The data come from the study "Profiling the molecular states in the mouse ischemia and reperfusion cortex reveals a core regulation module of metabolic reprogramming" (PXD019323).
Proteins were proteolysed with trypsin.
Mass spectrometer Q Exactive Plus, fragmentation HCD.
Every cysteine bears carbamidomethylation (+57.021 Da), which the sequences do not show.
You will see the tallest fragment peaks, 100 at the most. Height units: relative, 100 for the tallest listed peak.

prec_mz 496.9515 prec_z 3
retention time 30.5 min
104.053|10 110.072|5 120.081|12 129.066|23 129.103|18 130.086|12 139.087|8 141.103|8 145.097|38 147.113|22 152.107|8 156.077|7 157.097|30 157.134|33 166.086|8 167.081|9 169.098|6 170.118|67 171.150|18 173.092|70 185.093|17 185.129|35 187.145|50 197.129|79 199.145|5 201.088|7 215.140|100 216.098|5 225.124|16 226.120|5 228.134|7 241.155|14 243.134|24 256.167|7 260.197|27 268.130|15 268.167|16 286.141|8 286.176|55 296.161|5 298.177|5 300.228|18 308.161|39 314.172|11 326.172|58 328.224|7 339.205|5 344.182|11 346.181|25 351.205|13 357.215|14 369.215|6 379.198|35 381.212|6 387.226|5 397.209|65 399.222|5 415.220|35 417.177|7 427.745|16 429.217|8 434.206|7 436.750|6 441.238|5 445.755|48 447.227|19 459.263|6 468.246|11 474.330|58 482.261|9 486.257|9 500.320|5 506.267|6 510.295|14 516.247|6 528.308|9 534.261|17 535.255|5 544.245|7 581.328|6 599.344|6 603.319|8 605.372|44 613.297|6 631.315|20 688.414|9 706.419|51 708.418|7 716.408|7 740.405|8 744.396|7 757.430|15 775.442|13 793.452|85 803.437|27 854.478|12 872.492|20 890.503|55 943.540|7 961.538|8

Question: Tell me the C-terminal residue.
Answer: K, that is, lysine.

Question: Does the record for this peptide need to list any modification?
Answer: Yes. On the peptide: hydroxyisobutyrylation on K11.

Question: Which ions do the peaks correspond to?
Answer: y1 (147.113), y2 (260.197), y3 (474.330), y4 (605.372), y5 (706.419), y6 (793.452), y7 (890.503), y7 2+ (445.755), y8 (961.538), b2 (243.134), b3 (344.182), b4 (415.220), b5 (528.308), b6 (599.344), y1-H2O (129.103), y1-NH3 (130.086), y5-H2O (688.414), y6-H2O (775.442), y7-H2O (872.492), y7-H2O 2+ (436.750), b2-H2O (225.124), b3-H2O (326.172), b4-H2O (397.209), b5-H2O (510.295), b6-H2O (581.328), a2 (215.140), a4 (387.226), internal-AP-CO (141.103), internal-TA-CO (145.097), internal-PS-CO (157.097), internal-AL-CO (157.134), internal-PS-H2O (167.081), internal-AP (169.098), internal-TA (173.092), internal-PS (185.093), internal-AL (185.129), internal-ALA (256.167), internal-PST-H2O (268.130), internal-ITA-H2O (268.167), internal-PST (286.141), internal-ITA (286.176), internal-K[hydroxyisobutyryl]I-CO (300.228), internal-K[hydroxyisobutyryl]I (328.224), internal-MK[hydroxyisobutyryl] (346.181), internal-TALA (357.215), internal-LAPS (369.215), internal-TMK[hydroxyisobutyryl]-H2O (429.217), internal-TMK[hydroxyisobutyryl] (447.227), internal-MK[hydroxyisobutyryl]I (459.263), internal-STMK[hydroxyisobutyryl] (534.261), internal-PSTMK[hydroxyisobutyryl] (631.315), internal-PSTMK[hydroxyisobutyryl]I (744.396), imm M (104.053)

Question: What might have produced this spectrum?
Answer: EITALAPSTMK[hydroxyisobutyryl]IK (90%)

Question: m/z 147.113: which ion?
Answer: m/z 147.113 is due to y1, that is, the last residue (K), charge 1+.